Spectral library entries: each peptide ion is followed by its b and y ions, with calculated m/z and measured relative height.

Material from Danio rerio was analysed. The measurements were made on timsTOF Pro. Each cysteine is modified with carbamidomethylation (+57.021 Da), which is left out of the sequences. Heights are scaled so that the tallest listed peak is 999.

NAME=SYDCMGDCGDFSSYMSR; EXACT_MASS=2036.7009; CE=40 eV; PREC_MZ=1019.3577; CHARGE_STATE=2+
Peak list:
1381.51 (999) "y12"
556.25 (951) "y4"
393.19 (856) "y3"
262.15 (777) "y2"
643.29 (761) "y5"
730.32 (666) "y6"
877.39 (666) "y7"
989.28 (602) "b8"
526.16 (587) "b4"
1046.30 (571) "b9"
251.10 (523) "b2"
1308.40 (444) "b11"
714.22 (428) "b6"
366.13 (380) "b3"
829.25 (365) "b7"
1161.33 (206) "b10"
657.20 (174) "b5"
1049.44 (159) "y9"
1209.47 (143) "y10"
$$$$

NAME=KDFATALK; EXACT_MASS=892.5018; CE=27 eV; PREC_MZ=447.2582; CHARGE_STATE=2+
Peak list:
503.32 (999) "y5"
634.32 (463) "b6"
765.41 (454) "y7"
563.28 (272) "b5"
432.28 (227) "y4"
462.23 (209) "b4"
650.39 (164) "y6"
747.40 (100) "b7"
260.20 (82) "y2"
391.20 (82) "b3"
$$$$

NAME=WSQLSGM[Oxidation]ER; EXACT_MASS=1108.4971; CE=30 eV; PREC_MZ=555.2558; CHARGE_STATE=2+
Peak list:
595.25 (999) "y5"
708.33 (960) "y6"
508.22 (717) "y4"
451.20 (692) "y3"
836.39 (615) "y7"
659.31 (307) "b6"
923.43 (307) "y8"
304.16 (269) "y2"
402.18 (128) "b3"
$$$$

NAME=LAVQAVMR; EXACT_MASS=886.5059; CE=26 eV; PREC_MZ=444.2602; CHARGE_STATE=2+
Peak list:
604.32 (999) "y5"
476.26 (379) "y4"
703.39 (368) "y6"
774.43 (250) "y7"
405.23 (164) "y3"
483.29 (137) "b5"
306.16 (135) "y2"
284.20 (60) "b3"
412.26 (44) "b4"
713.40 (29) "b7"
$$$$